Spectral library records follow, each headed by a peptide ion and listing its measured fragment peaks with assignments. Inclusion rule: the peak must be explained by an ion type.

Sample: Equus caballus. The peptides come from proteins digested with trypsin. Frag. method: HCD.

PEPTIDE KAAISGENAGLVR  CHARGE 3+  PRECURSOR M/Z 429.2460
143.118 (11) [GL-CO internal];
145.061 (5) [SG internal];
158.092 (14) [y1-NH3];
159.076 (4) [GE-CO internal];
171.113 (10) [GL internal];
175.119 (60) [y1];
182.129 (4) [b2-H2O];
183.113 (5) [b2-NH3];
186.087 (5) [NA internal];
187.072 (10) [GE internal];
242.150 (5) [AGL internal];
253.166 (7) [b3-H2O];
257.161 (18) [y2-NH3];
271.176 (10) [b3];
274.104 (6) [SGE internal];
274.187 (41) [y2];
356.265 (7) [a4];
384.261 (18) [b4];
387.271 (25) [y3];
427.271 (5) [y4-NH3];
444.293 (100) [y4];
453.282 (6) [b5-H2O];
471.294 (6) [b5];
510.305 (4) [b6-H2O];
515.331 (35) [y5];
528.316 (13) [b6];
612.346 (19) [y6-NH3];
629.372 (29) [y6];
657.356 (19) [b7];
741.390 (6) [y7-NH3];
754.375 (5) [b8-NH3];
771.400 (14) [b8];
798.411 (6) [y8-NH3];
882.434 (4) [b10-NH3]
Est. probability: 0.99

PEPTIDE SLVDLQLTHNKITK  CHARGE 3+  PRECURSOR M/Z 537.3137
147.113 (11) [y1];
173.129 (100) [a2];
187.108 (2) [VD-CO internal];
187.143 (12) [LT-CO internal];
197.129 (2) [LT-H2O internal];
201.124 (29) [b2];
215.102 (8) [VD internal];
215.139 (3) [LT internal];
229.118 (4) [DL internal];
239.114 (2) [TH internal];
242.150 (9) [LQ internal];
243.144 (2) [NK internal];
248.161 (14) [y2];
328.186 (2) [LVD internal];
356.230 (2) [NKI internal];
357.178 (3) [DLQ internal];
481.254 (3) [THNK internal];
489.339 (2) [y4];
493.287 (2) [HNKI internal];
533.307 (3) [y9-NH3++];
598.359 (2) [y10++];
598.857 (2) [y10++ isotope];
603.383 (4) [y5];
655.873 (2) [y11++];
705.396 (7) [y12++];
740.443 (6) [y6];
841.480 (9) [y7];
954.576 (7) [y8]
Est. probability: 0.99